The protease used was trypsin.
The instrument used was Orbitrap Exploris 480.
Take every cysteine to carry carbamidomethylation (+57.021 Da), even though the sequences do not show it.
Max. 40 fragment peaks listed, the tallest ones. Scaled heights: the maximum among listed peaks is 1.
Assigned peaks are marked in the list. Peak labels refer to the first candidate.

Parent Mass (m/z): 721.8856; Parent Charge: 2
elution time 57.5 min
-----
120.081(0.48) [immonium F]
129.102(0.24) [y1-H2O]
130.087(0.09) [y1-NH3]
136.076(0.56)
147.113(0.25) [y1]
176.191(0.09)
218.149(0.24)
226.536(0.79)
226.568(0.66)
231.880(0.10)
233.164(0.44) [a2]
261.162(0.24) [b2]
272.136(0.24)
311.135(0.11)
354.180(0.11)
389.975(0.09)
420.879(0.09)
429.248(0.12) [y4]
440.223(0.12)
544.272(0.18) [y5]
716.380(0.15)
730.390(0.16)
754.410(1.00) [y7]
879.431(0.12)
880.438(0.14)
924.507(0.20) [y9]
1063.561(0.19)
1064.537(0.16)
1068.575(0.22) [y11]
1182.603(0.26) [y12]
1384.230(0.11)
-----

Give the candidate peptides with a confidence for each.
IFNGSGLPIDQGPK
Estimated probability: 99%